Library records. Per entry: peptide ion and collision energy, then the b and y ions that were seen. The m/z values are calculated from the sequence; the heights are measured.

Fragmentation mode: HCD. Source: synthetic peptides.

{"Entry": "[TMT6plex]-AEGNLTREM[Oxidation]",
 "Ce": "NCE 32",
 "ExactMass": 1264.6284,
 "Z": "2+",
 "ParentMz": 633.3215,
 "masses": [430.2499, 486.2772, 550.7985, 601.3143, 714.3984, 815.4460, 836.3931],
 "heights": [0.01, 0.02, 0.03, 1.00, 0.02, 0.02, 0.01],
 "assignment": ["b2+", "b7++", "b8++", "b4+", "b5+", "b6+", "y7+"]}

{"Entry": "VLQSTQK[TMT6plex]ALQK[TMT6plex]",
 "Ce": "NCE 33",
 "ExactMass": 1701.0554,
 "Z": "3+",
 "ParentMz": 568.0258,
 "masses": [213.1598, 341.2183, 376.2757, 504.3343, 507.8109, 523.3604, 543.3295, 587.3896, 617.4184, 637.9135, 681.4294, 688.4555, 745.4587, 802.0008],
 "heights": [0.18, 0.12, 0.36, 0.70, 0.07, 0.31, 0.04, 0.34, 0.35, 0.36, 0.98, 0.28, 1.00, 0.11],
 "assignment": ["b2+", "b3+", "y1+", "y2+", "b7++", "y5++", "b8++", "y6++", "y3+", "y7++", "y8++", "y4+", "y9++", "y10++"]}

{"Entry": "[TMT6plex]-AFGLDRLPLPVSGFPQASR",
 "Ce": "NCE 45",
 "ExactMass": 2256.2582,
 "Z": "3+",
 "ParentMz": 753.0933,
 "masses": [175.1190, 262.1510, 279.6534, 301.2073, 333.1881, 425.2143, 445.2583, 448.2757, 461.2467, 501.8003, 505.2972, 550.3267, 558.2994, 606.8687, 618.3813, 655.3951, 704.9293, 705.3679, 733.4082, 748.4454, 762.3893, 762.9359, 776.9561, 849.4213, 889.5093, 905.5021, 948.4897, 979.0363, 1002.5934, 1042.0806, 1045.5425, 1158.6266, 1212.7302, 1255.6793, 1309.7830, 1368.7634, 1552.9049],
 "heights": [0.69, 0.14, 0.02, 0.60, 0.13, 0.15, 0.46, 0.33, 0.11, 0.10, 0.69, 0.13, 0.51, 0.47, 0.53, 0.12, 0.13, 0.09, 0.83, 0.18, 0.20, 0.28, 0.37, 0.51, 0.06, 0.03, 0.24, 0.04, 0.02, 0.04, 1.00, 0.13, 0.06, 0.69, 0.01, 0.20, 0.03],
 "assignment": ["y1+", "y2+", "y5++", "b1+", "y3+", "y8++", "b6++", "b2+", "y4+", "b7++", "b3+", "b8++", "y5+", "b9++", "b4+", "b10++", "b11++", "y6+", "b5+", "b12++", "y7+", "y14++", "b13++", "y8+", "b6+", "y17++", "y9+", "y18++", "b7+", "b18++", "y10+", "y11+", "b9+", "y12+", "b10+", "y13+", "b13+"]}

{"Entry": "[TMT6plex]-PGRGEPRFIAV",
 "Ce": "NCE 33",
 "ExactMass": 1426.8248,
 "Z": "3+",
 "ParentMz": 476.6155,
 "masses": [118.0863, 189.1234, 299.1871, 363.7084, 490.2854, 563.8196, 597.3670, 620.3616, 655.8802, 702.4297],
 "heights": [0.32, 0.38, 0.05, 1.00, 0.08, 0.05, 0.03, 0.08, 0.09, 0.56],
 "assignment": ["y1+", "y2+", "b4++", "b5++", "b7++", "b8++", "b4+", "b9++", "b10++", "y6+"]}

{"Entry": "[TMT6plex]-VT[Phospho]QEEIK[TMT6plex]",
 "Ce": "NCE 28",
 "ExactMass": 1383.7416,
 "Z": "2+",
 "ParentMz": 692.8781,
 "masses": [329.2386, 376.2757, 489.3598, 510.2526, 618.4024, 638.3112, 747.4450, 875.5035, 896.3964, 1009.4805, 1056.5176],
 "heights": [0.47, 0.77, 0.36, 0.40, 0.27, 0.12, 0.29, 1.00, 0.20, 0.21, 0.10],
 "assignment": ["b1+", "y1+", "y2+", "b2+", "y3+", "b3+", "y4+", "y5+", "b5+", "b6+", "y6+"]}

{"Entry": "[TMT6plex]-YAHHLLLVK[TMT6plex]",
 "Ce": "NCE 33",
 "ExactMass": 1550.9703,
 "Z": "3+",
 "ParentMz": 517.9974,
 "masses": [301.1684, 369.6979, 376.2757, 393.2336, 426.2399, 464.2707, 475.3441, 476.3313, 482.7820, 539.3240, 588.4282, 588.8582, 601.3296, 701.5123, 738.3885, 814.5963],
 "heights": [0.03, 1.00, 0.38, 0.03, 0.62, 0.10, 0.43, 0.13, 0.32, 0.09, 0.46, 0.01, 0.73, 0.56, 0.07, 0.17],
 "assignment": ["b3++", "b4++", "y1+", "b1+", "b5++", "b2+", "y2+", "y6++", "b6++", "b7++", "y3+", "b8++", "b3+", "y4+", "b4+", "y5+"]}

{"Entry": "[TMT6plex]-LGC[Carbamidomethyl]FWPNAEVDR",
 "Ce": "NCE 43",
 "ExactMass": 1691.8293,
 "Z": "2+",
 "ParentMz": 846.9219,
 "masses": [175.1190, 290.1459, 343.2543, 389.2143, 400.2757, 518.2569, 560.3064, 589.2940, 703.3369, 707.3748, 800.3897, 893.4541, 986.4690, 1104.5498, 1133.5375, 1175.5869, 1293.5681, 1304.6295, 1350.5896, 1518.7249],
 "heights": [1.00, 0.07, 0.28, 0.22, 0.21, 0.04, 0.55, 0.08, 0.03, 0.51, 0.28, 0.27, 0.08, 0.04, 0.03, 0.01, 0.03, 0.01, 0.12, 0.02],
 "assignment": ["y1+", "y2+", "b1+", "y3+", "b2+", "y4+", "b3+", "y5+", "y6+", "b4+", "y7+", "b5+", "y8+", "b7+", "y9+", "b8+", "y10+", "b9+", "y11+", "b11+"]}

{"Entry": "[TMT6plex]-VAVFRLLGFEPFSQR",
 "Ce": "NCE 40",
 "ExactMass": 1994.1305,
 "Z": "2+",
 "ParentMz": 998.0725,
 "masses": [175.1190, 303.1775, 329.2386, 390.2096, 400.2757, 499.3441, 537.2780, 543.3553, 616.8895, 634.3307, 646.4125, 675.3699, 681.4108, 729.9371, 748.9041, 763.3734, 798.4383, 802.5137, 803.4714, 833.9568, 846.9874, 911.0167, 967.4632, 1028.6818, 1080.5472, 1085.7032, 1193.6313, 1232.7717, 1361.8143],
 "heights": [0.63, 0.10, 0.57, 0.10, 0.65, 0.49, 0.03, 0.05, 0.06, 1.00, 0.21, 0.03, 0.23, 0.14, 0.03, 0.05, 0.02, 0.15, 0.07, 0.02, 0.05, 0.06, 0.19, 0.04, 0.16, 0.05, 0.20, 0.07, 0.30],
 "assignment": ["y1+", "y2+", "b1+", "y3+", "b2+", "b3+", "y4+", "b8++", "b9++", "y5+", "b4+", "y11++", "b10++", "b11++", "y12++", "y6+", "y13++", "b5+", "b12++", "y14++", "b13++", "b14++", "y8+", "b7+", "y9+", "b8+", "y10+", "b9+", "b10+"]}

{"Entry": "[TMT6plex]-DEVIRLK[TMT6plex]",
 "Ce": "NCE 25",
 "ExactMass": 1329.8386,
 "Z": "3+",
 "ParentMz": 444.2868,
 "masses": [345.1971, 376.2757, 421.7503, 429.3103, 474.2397, 478.2923, 489.3598, 493.8316, 573.3082, 686.3922],
 "heights": [0.38, 0.57, 0.58, 0.81, 0.69, 0.19, 0.49, 1.00, 0.74, 0.15],
 "assignment": ["b1+", "y1+", "b5++", "y5++", "b2+", "b6++", "y2+", "y6++", "b3+", "b4+"]}

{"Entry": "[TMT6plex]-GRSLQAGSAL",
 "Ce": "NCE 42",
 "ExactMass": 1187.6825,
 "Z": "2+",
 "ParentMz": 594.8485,
 "masses": [132.1019, 203.1390, 287.1917, 290.1711, 347.1925, 386.2374, 418.2296, 421.7559, 443.2928, 450.2667, 493.7827, 529.3012, 530.3248, 546.2882, 643.4089, 771.4675, 842.5046, 899.5260, 986.5580, 1057.5952],
 "heights": [0.51, 0.49, 0.05, 0.03, 0.01, 0.51, 0.01, 0.27, 0.07, 0.68, 1.00, 0.29, 0.06, 0.01, 0.18, 0.14, 0.07, 0.13, 0.11, 0.04],
 "assignment": ["y1+", "y2+", "b1+", "y3+", "y4+", "b5++", "y5+", "b6++", "b2+", "b7++", "b8++", "b9++", "b3+", "y6+", "b4+", "b5+", "b6+", "b7+", "b8+", "b9+"]}

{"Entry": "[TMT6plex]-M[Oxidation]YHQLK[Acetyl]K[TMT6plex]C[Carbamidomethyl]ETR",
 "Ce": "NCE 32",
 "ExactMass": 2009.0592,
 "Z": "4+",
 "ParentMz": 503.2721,
 "masses": [175.1190, 276.1666, 339.1676, 377.2056, 402.5673, 403.1968, 405.2092, 445.2535, 459.7389, 461.7525, 482.6161, 490.9398, 535.9597, 540.2689, 544.7916, 545.2943, 546.8053, 565.2399, 578.9739, 603.3473, 612.6564, 667.3766, 677.3278, 735.9061, 817.4377],
 "heights": [0.14, 0.57, 0.28, 0.06, 0.03, 0.39, 0.04, 0.13, 0.09, 0.30, 0.13, 0.10, 0.03, 0.15, 0.02, 0.05, 0.73, 0.11, 0.35, 1.00, 0.09, 0.88, 0.21, 0.03, 0.04],
 "assignment": ["y1+", "y2+", "b3++", "b1+", "y7+++", "b4++", "y3+", "y8+++", "b5++", "y5++", "b7+++", "y9+++", "b8+++", "b2+", "b6++", "y10+++", "y6++", "y4+", "b9+++", "y7++", "b10+++", "y8++", "b3+", "y9++", "y10++"]}

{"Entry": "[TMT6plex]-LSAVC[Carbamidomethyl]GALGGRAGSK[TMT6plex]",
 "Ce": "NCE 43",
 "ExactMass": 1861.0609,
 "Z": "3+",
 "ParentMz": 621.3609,
 "masses": [343.2543, 374.2374, 376.2757, 402.7481, 430.2863, 463.3078, 501.3234, 520.3292, 551.8301, 591.3663, 600.3918, 631.8455, 636.3582, 681.3797, 716.8983, 760.4225, 804.4889, 817.4440, 861.5104, 888.4811, 974.5944, 1001.5651, 1102.6531, 1262.6837, 1361.7521],
 "heights": [0.62, 0.03, 0.57, 0.03, 0.54, 0.17, 1.00, 0.56, 0.08, 0.57, 0.56, 0.19, 0.08, 0.18, 0.10, 0.60, 0.03, 0.46, 0.15, 0.36, 0.07, 0.05, 0.09, 0.13, 0.07],
 "assignment": ["b1+", "y5++", "y1+", "y6++", "b2+", "y2+", "b3+", "y3+", "y10++", "y4+", "b4+", "y11++", "b11++", "y12++", "y13++", "b5+", "y6+", "b6+", "y7+", "b7+", "y8+", "b8+", "y10+", "y11+", "y12+"]}

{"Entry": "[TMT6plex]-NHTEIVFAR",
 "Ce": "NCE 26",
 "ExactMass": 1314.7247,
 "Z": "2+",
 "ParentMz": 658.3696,
 "masses": [175.1190, 246.1561, 344.2131, 356.1848, 412.7268, 462.2610, 481.2720, 486.7667, 535.7952, 571.3138, 582.3197, 605.3770, 711.3623, 734.4196, 824.4464, 835.4672, 923.5148, 972.5261, 1070.5833, 1141.6204],
 "heights": [1.00, 0.15, 0.62, 0.28, 0.49, 0.66, 0.37, 0.14, 0.41, 0.16, 0.15, 0.51, 0.61, 0.18, 0.44, 0.48, 0.61, 0.62, 0.37, 0.48],
 "assignment": ["y1+", "y2+", "b1+", "b4++", "b5++", "b6++", "b2+", "y8++", "b7++", "b8++", "b3+", "y5+", "b4+", "y6+", "b5+", "y7+", "b6+", "y8+", "b7+", "b8+"]}